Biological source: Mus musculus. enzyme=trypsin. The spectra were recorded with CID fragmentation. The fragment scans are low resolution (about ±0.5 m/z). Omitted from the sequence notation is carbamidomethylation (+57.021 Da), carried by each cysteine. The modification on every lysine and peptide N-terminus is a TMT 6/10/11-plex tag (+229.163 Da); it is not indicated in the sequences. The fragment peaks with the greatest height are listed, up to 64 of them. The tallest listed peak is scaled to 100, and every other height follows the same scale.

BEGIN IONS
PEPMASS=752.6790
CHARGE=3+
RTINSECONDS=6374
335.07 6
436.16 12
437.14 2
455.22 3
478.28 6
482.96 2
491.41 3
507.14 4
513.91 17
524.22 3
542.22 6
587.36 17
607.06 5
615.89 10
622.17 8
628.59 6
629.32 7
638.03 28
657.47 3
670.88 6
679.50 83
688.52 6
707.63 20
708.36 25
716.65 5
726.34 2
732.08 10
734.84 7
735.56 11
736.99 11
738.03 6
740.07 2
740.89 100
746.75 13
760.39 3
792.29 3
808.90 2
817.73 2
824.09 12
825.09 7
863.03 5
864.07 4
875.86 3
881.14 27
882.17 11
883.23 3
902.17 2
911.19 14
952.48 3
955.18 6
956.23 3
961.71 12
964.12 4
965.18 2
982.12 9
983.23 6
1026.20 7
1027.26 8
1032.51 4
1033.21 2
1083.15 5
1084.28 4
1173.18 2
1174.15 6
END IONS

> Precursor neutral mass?
M = (m/z − 1.00728) × 3 = 2255.015 Da.

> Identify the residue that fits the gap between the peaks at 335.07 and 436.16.
The observed gap, 101.09, agrees with the residue mass of threonine (T), 101.05.

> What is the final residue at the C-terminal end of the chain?
That is arginine (R).

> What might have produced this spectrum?
FFPNGYAFTTGSDDATCR
Estimated probability: 0.99
Could also be: -

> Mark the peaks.
y2: 335.07
y3: 436.16
y4: 507.14
y5: 622.17
y6: 736.99
y7: 824.09
y8: 881.14
y9: 982.12
y10: 1083.15
y10^2+: 542.22
y11^2+: 615.89
b2: 524.22
b5: 792.29
b6: 955.18
b7: 1026.20
b8^2+: 587.36
b9^2+: 638.03
b15^2+: 911.19
b16^2+: 961.71
b10-18^2+: 679.50
b11-18^2+: 707.63
precursor-18^3+: 746.75
y3 isotope: 437.14
y6 isotope: 738.03
y7 isotope: 825.09
y8 isotope: 882.17
b6 isotope: 956.23
y9 isotope: 983.23
y10 isotope: 1084.28

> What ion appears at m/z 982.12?
The peak at m/z 982.12 is the ion y9, which here means the last 9 residues (TGSDDATCR), charge 1+.

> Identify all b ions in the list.
b2, b5, b6, b7, b8, b9, b15 and b16.

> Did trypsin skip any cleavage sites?
Count: 0.